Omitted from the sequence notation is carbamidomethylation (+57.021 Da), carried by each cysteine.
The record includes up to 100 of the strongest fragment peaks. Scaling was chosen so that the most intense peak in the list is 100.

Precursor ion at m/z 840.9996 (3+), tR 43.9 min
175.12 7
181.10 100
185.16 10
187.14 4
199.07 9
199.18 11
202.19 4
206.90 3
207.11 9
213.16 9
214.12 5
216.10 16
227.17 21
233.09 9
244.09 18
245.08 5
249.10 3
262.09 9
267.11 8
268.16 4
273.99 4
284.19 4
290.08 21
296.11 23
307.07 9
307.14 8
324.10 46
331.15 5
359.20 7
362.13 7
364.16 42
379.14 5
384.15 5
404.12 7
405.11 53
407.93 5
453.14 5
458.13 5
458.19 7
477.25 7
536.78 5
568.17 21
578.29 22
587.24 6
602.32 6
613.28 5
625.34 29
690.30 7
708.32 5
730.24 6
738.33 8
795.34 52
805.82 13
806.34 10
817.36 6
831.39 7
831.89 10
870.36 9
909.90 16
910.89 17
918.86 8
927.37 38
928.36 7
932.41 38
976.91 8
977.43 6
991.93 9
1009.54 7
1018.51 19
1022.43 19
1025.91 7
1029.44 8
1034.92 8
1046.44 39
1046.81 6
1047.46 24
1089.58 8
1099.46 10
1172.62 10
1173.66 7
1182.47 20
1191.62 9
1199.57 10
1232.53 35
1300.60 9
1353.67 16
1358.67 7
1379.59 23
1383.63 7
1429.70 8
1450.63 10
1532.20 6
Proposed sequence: YCEDVNECAFWNHGCTLGCK via the M+1 peak (0.90)
Calculated mass: 2518.9763 Da
Explained intensity: 44%
Observed mass: 2519.977 Da (M+1 peak)
Annotated peaks:
405.11  int. CED
795.34  y7
324.10  b2
364.16  y3
1046.44  y9
932.41  y8
927.37  y15^2
1232.53  y10
1379.59  y11
296.11  a2
578.29  y5
568.17  b4
805.82  y13^2
1450.63  y12
870.36  y14^2
307.14  y2
976.91  y16^2
918.86  y15-NH3^2
1029.44  y9-NH3
738.33  y6
690.30  y11^2
1025.91  y17-NH3^2
477.25  y4
404.12  int. NEC
458.19  y8-NH3^2
379.14  int. CAF
453.14  b3

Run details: The sample originates from Homo sapiens. Sample conditions: material: urine; method: MStern blot, Q Exactive, 75 min gradient, DDA. The peptides result from digestion with trypsin. Acquired with HCD fragmentation.